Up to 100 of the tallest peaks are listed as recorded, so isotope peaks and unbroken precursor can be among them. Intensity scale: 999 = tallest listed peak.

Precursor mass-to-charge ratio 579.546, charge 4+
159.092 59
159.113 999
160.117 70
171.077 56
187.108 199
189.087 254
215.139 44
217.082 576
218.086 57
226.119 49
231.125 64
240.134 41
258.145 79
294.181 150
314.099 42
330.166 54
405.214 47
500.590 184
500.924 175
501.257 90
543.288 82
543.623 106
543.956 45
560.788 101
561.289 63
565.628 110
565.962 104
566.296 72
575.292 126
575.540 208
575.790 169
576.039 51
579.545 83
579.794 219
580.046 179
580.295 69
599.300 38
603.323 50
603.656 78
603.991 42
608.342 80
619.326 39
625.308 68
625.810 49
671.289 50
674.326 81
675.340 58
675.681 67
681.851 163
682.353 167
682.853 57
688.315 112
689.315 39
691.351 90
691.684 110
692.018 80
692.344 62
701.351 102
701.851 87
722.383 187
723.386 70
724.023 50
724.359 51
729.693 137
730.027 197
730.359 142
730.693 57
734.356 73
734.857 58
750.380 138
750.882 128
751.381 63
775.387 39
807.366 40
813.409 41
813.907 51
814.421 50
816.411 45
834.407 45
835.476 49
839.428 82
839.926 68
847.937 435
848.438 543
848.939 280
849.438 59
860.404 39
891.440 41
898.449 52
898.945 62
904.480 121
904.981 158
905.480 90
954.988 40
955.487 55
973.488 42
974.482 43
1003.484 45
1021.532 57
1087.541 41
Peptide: (+57.02)-SVSELPIMHQDWLNGKEFK, 50%; or SVSE(+57.02)LPIMHQDWLNGKEFK, 15%
The fragments leave the site open.
Observed mass: 2314.155 Da
Fragment ions, taking the likeliest candidate: 294.181: y2, 608.342: y5, 722.383: y6, 835.476: y7, 701.351: y11 2+, 619.326: y15 3+, 691.351: y17 3+, 405.214: y3-H2O, 692.344: y11-H2O 2+, 226.119: b2-H2O, 575.292: precursor-NH3 4+, 579.545: precursor 4+, 159.092: imm. W, 575.540: precursor-NH3 4+ isotope, 575.790: precursor-NH3 4+ 2nd isotope, 576.039: precursor-NH3 4+ 3rd isotope, 579.794: precursor 4+ isotope, 580.046: precursor 4+ 2nd isotope, 580.295: precursor 4+ 3rd isotope, 691.684: y17 3+ isotope, 692.018: y17 3+ 2nd isotope, 701.851: y11 2+ isotope, 723.386: y6 isotope

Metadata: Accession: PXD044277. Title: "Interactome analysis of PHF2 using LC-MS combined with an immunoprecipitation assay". The sample was sourced from Homo sapiens. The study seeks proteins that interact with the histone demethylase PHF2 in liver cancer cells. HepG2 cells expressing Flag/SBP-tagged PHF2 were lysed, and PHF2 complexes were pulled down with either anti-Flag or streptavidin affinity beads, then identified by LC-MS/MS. Proteins were subjected to digestion with trypsin. Run on Q Exactive, fragmented with HCD.